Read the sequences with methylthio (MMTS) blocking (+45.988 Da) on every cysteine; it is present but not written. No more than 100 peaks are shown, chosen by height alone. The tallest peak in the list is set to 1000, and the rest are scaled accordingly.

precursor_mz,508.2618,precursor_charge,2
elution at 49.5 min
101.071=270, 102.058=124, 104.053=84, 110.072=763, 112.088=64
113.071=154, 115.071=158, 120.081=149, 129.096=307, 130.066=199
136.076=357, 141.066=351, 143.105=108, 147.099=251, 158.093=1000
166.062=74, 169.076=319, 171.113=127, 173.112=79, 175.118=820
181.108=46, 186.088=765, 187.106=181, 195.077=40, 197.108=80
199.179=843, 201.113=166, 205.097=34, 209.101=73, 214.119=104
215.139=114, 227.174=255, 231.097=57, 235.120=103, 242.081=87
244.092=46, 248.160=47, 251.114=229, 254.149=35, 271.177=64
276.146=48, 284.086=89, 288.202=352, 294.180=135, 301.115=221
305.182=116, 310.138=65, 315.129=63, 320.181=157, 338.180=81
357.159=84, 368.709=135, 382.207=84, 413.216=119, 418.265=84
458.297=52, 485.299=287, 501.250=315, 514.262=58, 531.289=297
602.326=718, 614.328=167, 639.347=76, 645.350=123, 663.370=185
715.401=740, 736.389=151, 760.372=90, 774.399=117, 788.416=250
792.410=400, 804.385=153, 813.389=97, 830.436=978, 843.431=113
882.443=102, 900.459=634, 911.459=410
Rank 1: NADLANEIR
Assignment confidence: firm, 99%
Molecular formula: C41H70N14O16
Explained intensity: 31%
Cleavages seen: 6 of 8
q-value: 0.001
Protein match: Myosin-11 (MYH11, P10587)
Location: 1239-1247
Order not fixed by the main ion series: N1-A2, N6-E7
Explained peaks: 158.093 is a2, 830.436 is y7, 175.118 is y1, 186.088 is b2, 602.326 is y5, 288.202 is y2, 531.289 is y4, 301.115 is b3, 284.086 is b3-NH3, 271.177 is y2-NH3, 112.088 is imm. R-NH3, 315.129 is ANE internal, 514.262 is y4-NH3

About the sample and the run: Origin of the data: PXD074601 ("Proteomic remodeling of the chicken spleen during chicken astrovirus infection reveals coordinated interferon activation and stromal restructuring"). The sample originates from Gallus gallus. Sample details: strain: specific-pathogen-free White Leghorn; material: spleen; time: 4 days post-infection. Cleavage enzyme: trypsin. Spectra from Q Exactive.